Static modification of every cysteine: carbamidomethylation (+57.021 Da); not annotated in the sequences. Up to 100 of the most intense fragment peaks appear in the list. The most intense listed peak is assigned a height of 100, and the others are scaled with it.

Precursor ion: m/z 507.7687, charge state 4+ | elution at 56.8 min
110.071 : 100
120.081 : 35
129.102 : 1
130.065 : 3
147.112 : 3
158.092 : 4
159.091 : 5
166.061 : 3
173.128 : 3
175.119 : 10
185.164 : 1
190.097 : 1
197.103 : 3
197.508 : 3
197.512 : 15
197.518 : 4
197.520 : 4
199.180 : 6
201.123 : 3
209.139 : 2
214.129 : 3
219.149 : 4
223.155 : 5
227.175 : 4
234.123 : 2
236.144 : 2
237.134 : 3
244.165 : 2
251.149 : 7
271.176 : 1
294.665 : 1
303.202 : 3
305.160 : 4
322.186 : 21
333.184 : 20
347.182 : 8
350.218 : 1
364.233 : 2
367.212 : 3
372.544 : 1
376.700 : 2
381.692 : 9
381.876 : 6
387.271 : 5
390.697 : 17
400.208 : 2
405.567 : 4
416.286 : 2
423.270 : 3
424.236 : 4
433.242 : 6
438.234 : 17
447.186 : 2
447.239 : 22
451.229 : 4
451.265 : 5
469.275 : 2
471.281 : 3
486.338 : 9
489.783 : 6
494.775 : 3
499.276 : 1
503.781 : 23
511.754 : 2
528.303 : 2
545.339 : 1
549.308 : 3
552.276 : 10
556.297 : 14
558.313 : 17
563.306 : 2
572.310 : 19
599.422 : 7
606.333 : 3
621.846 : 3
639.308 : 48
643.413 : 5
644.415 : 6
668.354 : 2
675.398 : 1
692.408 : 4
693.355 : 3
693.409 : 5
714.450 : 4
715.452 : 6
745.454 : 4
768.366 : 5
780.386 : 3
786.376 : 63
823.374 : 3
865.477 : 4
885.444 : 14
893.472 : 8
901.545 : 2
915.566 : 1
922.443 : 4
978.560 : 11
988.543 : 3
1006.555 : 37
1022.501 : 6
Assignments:
- 175.119: y1 +R
- 322.186: y2 +F
- 451.229: y3 +E
- 552.276: y4 +T
- 639.308: y5 +S
- 786.376: y6 +F
- 885.444: y7 +V
- 1022.501: y8 +H
- 511.754: y8^2
- 668.354: y11^2 +SLL
- 214.129: b2 +GR
- 400.208: b3 +W
- 499.276: b4 +V
- 556.297: b5 +G
- 693.355: b6 +H
- 347.182: b6^2
- 780.386: b7 +S
- 390.697: b7^2
- 893.472: b8 +L
- 447.239: b8^2
- 1006.555: b9 +L
- 503.781: b9^2
- 572.310: b10^2 +H
- 381.876: b10^3
- 621.846: b11^2 +V
- 158.092: y1-NH3
- 305.160: y2-NH3
- 768.366: y6-H2O
- 197.103: b2-NH3
- 381.692: b7-H2O^2
- 438.234: b8-H2O^2
- 988.543: b9-H2O
- 494.775: b9-H2O^2
- 563.306: b10-H2O^2
- 471.281: a4
- 528.303: a5
- 865.477: a8
- 978.560: a9
- 173.128: int(SL-CO)
- 201.123: int(SL)
- 209.139: int(HV-CO)
- 223.155: int(LH-CO)
- 237.134: int(HV)
- 251.149: int(LH)
- 350.218: int(LHV)
- 364.233: int(LLH)
- 451.265: int(HSLL)
- 110.071: H immonium
- 120.081: F immonium
- 159.091: W immonium
Ranked matches: {"GRWVGHSLLHVFSTEFR": "99%"}
Mods: none; Molecular formula: C94H138N28O23; Monoisotopic mass: 2027.0490 Da; Precursor error: -1.6 ppm; Explained intensity: 73%; Cleavages seen: 15 of 16; Organism: Homo sapiens; Observed mass: 2027.046 Da
Likely interfering peptide: LLIHQSLAGGIIGVK/3 at m/z 506.98, with y1 147.112, b2 227.175, y3 303.202, y4 416.286, y7 643.413, b6 692.408, y8 714.450

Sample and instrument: Organism(s): Homo sapiens. Experimental condition: strain: HEK293; material: cells; method: SILAC labelling; fraction: 13. Proteolytic enzyme: trypsin. Spectra were acquired by HCD fragmentation.